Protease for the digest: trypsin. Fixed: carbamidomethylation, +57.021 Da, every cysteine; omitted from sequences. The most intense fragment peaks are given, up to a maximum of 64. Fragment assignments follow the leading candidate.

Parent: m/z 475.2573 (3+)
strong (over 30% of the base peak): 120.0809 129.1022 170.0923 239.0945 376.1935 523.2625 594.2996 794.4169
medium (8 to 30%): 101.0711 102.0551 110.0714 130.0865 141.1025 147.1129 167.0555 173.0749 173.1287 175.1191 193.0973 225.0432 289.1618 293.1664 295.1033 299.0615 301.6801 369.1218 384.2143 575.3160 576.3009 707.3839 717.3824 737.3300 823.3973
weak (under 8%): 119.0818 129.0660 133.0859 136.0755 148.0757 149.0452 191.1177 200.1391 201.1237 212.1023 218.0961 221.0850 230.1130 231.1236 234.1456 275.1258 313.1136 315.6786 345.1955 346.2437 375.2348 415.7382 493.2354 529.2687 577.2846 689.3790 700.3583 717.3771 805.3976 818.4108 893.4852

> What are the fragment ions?
175.12: y1, 289.16: y3, 376.19: y4, 523.26: y5, 594.30: y6, 707.38: y7, 794.42: y8, 893.49: y9, 315.68: b5²⁺, 717.38: b6, 415.74: b7²⁺, 689.38: y7-H2O, 700.36: b6-NH3, 173.13: int(SI-CO), 201.12: int(SI), 275.13: int(HH), 101.07: Q immonium, 110.07: H immonium, 120.08: F immonium

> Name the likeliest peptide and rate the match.
KHHQVSIAFSGGR
Certainty: 99%

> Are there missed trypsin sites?
1, located after K1.